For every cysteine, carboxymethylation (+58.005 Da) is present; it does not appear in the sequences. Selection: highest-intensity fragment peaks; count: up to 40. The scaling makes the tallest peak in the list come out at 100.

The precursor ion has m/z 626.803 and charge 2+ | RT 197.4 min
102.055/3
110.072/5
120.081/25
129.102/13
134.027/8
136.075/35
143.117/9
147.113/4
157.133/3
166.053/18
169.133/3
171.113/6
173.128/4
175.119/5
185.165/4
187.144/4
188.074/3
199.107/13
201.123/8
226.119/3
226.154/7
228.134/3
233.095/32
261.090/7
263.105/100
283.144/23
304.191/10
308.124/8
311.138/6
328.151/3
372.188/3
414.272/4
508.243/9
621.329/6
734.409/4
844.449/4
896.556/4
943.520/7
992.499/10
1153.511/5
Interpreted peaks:
m/z 147.113: y1
m/z 308.124: y2
m/z 508.243: y4
m/z 621.329: y5
m/z 734.409: y6
m/z 992.499: y9
m/z 1153.511: y10
m/z 261.090: b2
m/z 129.102: y1-H2O
m/z 233.095: a2
Shortlist:
1. VCGSNLLSICK	0.90
Modifications: only the fixed ones
Elemental formula: C51H89N13O19S2
Matched intensity: 23%
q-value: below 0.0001
Order not shown by the fragments: G3-N5, S8-I9

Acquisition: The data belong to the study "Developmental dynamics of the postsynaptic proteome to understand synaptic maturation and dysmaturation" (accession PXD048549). Species in the dataset: Callithrix jacchus and Mus musculus. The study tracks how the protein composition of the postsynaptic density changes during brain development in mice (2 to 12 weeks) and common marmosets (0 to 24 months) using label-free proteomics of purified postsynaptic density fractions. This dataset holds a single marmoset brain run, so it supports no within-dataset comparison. Sample details: health: normal; time: adult; extract: postsynaptic density fraction. Protein cleavage by trypsin. How were the spectra acquired? On Q Exactive HF-X, using HCD.